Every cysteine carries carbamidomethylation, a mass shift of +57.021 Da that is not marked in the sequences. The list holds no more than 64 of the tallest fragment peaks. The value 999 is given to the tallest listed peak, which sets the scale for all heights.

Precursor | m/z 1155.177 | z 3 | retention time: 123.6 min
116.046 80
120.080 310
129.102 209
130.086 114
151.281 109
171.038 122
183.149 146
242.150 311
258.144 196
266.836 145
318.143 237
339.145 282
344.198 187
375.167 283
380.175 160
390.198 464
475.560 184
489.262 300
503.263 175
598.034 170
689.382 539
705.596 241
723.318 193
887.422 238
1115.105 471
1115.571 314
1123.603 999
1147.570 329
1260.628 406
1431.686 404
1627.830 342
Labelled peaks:
immonium F 120.08
y1-H2O 129.10
y1-NH3 130.09
b2 242.15
y2-H2O 258.14
y3 390.20
y4 489.26
b4 503.26
y6 689.38
Call: LQNFDIDSDQM(+15.99)DDFFDQLNDNDISLVNEK
Posterior probability: 60%

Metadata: Origin (species): Staphylococcus aureus. Proteolysis: trypsin. Data were collected on Orbitrap Fusion Lumos.